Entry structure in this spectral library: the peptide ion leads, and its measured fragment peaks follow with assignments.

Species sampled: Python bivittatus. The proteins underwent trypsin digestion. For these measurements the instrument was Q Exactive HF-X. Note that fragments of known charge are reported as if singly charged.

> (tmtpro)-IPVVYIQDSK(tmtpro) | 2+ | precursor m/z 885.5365
110.072	4	?
120.081	3	?
136.076	3	Y immonium
169.134	3	int(PV-CO)
197.129	7	int(PV)
230.170	10	?
233.180	4	?
248.194	2	?
296.197	9	int(PVV)
304.231	4	?
305.215	29	intact tag
323.225	4	?
388.288	3	?
390.304	47	a1
417.296	3	?
418.299	100	b1
431.266	3	?
451.320	13	y1
459.260	8	int(PVVY)
538.353	26	y2
572.344	3	int(PVVYI)
586.425	3	a3
614.420	12	b3
653.379	12	y3
713.488	9	b4
764.412	4	y4-NH3
781.438	18	y4
815.430	3	?
876.554	7	b5
894.522	12	y5
989.636	3	b6
1057.585	15	y6
1156.654	8	y7
1191.639	3	?
1197.656	7	?
1232.725	3	b8
1352.776	44	y9
1608.934	8	?
1613.948	16	?
1770.071	20	parent
How sure: 0.99

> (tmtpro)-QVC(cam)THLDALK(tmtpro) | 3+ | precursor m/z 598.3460
110.072	100	H immonium
120.081	4	?
175.119	4	?
211.119	8	int(TH-CO)
223.155	5	int(HL-CO)
230.170	10	?
233.180	5	?
239.114	5	int(TH)
251.150	5	int(HL)
270.158	8	?
305.214	11	intact tag
351.708	4	?
376.288	4	?
388.288	4	?
405.277	5	a1
433.273	32	b1
451.320	33	y1
532.341	24	b2
564.404	14	y2
601.363	15	?
635.441	19	y3
664.377	7	a3
692.372	28	b3
702.413	5	?
749.392	7	?
750.468	25	y4
765.425	10	a4
775.408	14	b4-H2O
793.419	39	b4
863.552	13	y5
902.483	24	a5
912.468	5	b5-H2O
930.477	19	b5
998.453	5	?
1039.558	6	?
1158.589	34	b7
1195.674	7	?
1229.626	8	b8
1472.747	4	?
1636.901	6	?
How sure: 0.99

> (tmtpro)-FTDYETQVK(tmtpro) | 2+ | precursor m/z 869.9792
230.170	24	?
232.177	4	?
233.180	11	?
305.214	18	intact tag
388.289	6	?
424.288	12	a1
434.257	4	?
451.320	51	y1
452.283	26	b1
550.388	22	y2
553.331	8	b2
661.420	4	y3-NH3
668.358	45	b3
678.447	12	y3
719.426	5	?
779.495	23	y4
817.474	9	?
831.421	13	b4
903.547	5	?
908.538	8	y5
932.468	5	a5
960.464	27	b5
1043.499	5	b6-H2O
1061.511	14	b6
1071.600	17	y6
1078.537	6	?
1171.558	7	b7-H2O
1186.627	5	y7
1189.569	24	b7
1287.674	6	y8
1288.638	19	b8
1434.745	7	?
1509.786	6	?
1560.784	7	?
1565.809	8	?
1577.811	41	?
1582.828	75	?
1720.924	7	?
1721.023	5	?
1738.950	100	parent
How sure: 0.99

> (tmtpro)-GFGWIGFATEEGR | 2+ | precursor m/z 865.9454
110.072	3	?
120.081	6	F immonium
136.076	2	?
158.092	4	y1-NH3
175.119	8	y1
230.170	8	?
232.140	14	y2
233.180	3	?
305.214	5	intact tag
323.225	4	?
361.183	9	y3
362.236	7	b1
451.320	5	?
481.310	3	a2
509.304	5	b2
566.326	6	b3
591.273	3	y5
662.311	3	y6
724.411	8	a4
752.405	12	b4
809.378	2	y7
922.512	9	b6
979.484	8	y9
1069.579	4	b7
1140.616	2	b8
1165.564	3	y10
1223.582	2	?
1369.657	5	y12
1426.675	4	?
1499.726	2	?
1501.720	6	?
1552.724	7	?
1556.735	15	?
1569.744	56	?
1574.760	100	?
1598.741	6	?
1603.762	3	?
1712.873	3	?
1730.881	79	parent
2443.159	6	?
How sure: 0.99

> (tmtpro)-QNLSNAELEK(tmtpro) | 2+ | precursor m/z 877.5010
179.169	2	?
230.170	13	?
232.177	3	?
233.180	5	?
305.214	9	intact tag
388.287	4	?
405.278	3	a1
433.273	13	b1
451.319	20	y1
547.316	11	b2
580.362	10	y2
632.405	5	a3
660.399	12	b3
693.446	12	y3
747.432	7	b4
804.479	2	y4-H2O
822.489	7	y4
861.474	9	b5
868.497	4	parent-H2O^2+
893.526	7	y5
932.512	10	b6
1007.568	6	y6
1033.561	2	a7
1044.530	2	b7-NH3
1061.553	15	b7
1094.600	12	y7
1165.608	2	?
1174.639	8	b8
1207.687	4	y8
1303.686	11	b9
1321.725	8	y9
1449.797	4	?
1521.823	2	?
1524.838	4	?
1575.837	10	?
1580.852	12	?
1592.859	32	?
1597.876	58	?
1736.969	15	?
1754.000	100	parent
How sure: 0.99